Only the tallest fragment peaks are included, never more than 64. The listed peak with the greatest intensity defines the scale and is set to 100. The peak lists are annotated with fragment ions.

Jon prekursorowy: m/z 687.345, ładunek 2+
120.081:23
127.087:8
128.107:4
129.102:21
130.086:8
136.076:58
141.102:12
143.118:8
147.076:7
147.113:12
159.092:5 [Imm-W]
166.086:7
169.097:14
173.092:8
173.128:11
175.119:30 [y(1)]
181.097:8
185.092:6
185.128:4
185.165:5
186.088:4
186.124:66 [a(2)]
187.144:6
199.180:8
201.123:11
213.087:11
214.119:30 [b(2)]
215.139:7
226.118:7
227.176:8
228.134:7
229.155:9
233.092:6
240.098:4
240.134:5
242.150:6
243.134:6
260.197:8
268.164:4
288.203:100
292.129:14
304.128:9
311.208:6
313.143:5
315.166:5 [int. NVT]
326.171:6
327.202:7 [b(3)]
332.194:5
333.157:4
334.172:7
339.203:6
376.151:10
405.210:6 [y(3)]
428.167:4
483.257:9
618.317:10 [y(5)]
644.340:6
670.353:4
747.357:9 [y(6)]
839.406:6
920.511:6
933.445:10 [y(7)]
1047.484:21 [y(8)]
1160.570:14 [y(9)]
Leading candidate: NVINWENVTER
Reliability: very strong, 99%
Explained intensity: 28%
Backbone bonds with an ion: 7 of 10
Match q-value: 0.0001
From protein: Superoxide dismutase [Mn], mitochondrial (Sod2, P09671)
Protein's organism: Mus musculus
Peptide ends: one end was not made by the enzyme
Order not fixed by the main ion series: N1-V2, N7-V8, T9-E10

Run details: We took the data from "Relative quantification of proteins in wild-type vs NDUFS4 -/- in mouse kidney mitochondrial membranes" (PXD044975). Source organism: Mus musculus. Sample conditions: material: kidney mitochondrial membranes; genotype: Ndufs4 knockout (-/-); health: Leigh syndrome model; time: age 4-5 weeks. Digestion protease: trypsin. Setup: Q Exactive HF, HCD.